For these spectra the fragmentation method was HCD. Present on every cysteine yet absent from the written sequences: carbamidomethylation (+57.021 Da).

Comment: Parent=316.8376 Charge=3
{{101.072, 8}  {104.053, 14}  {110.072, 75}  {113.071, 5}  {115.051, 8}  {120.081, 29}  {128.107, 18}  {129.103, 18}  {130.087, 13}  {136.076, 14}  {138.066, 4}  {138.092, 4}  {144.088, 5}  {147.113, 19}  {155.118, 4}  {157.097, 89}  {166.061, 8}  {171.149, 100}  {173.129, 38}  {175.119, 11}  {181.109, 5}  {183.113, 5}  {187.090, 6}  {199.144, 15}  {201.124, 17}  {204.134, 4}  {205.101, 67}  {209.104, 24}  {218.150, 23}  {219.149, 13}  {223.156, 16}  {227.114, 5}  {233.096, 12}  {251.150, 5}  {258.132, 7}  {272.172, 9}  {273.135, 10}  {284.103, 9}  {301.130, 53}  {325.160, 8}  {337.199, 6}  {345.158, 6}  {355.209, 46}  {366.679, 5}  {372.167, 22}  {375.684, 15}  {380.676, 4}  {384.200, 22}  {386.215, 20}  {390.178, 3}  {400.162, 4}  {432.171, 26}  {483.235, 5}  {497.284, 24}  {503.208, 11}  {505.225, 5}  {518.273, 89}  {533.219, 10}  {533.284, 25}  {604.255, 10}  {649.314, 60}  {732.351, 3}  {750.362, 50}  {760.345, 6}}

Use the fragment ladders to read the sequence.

Precursor m/z = 316.8376, charge = 3+, neutral mass = 947.491 Da.

y ladder, starting at 19.018 for water plus a proton, read from the C-terminus:
y1 147.113: +128.095 = K
y2 218.150: +71.037 = A
y3 355.209: +137.059 = H
y4 518.273: +163.064 = Y
y5 649.314: +131.041 = M
y6 750.362: +101.048 = T
Last y ion to MH+: 198.14 = tentatively V + V

Result: {198.14}TMYHAK, incomplete where a mass is shown.

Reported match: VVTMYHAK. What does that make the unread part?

- VV: calculated 198.137, observed 198.14
The whole peptide comes to 947.490 Da, against 947.491 measured.

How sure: 99%
Peak assignments: 104.053 -> imm(M), 110.072 -> imm(H), 129.103 -> y1-H2O, 130.087 -> y1-NH3, 136.076 -> imm(Y), 147.113 -> y1, 171.149 -> a2, 181.109 -> internal HA-CO, 199.144 -> b2, 201.124 -> y2-NH3, 205.101 -> internal TM-CO, 209.104 -> internal HA, 218.150 -> y2, 233.096 -> internal TM, 273.135 -> internal YH-CO, 301.130 -> internal YH, 325.160 -> y5^2, 337.199 -> y3-H2O, 355.209 -> y3, 366.679 -> y6-H2O^2, 372.167 -> internal YHA, 375.684 -> y6^2, 432.171 -> internal MYH, 503.208 -> internal MYHA, 518.273 -> y4, 533.219 -> internal TMYH, 649.314 -> y5, 732.351 -> y6-H2O, 750.362 -> y6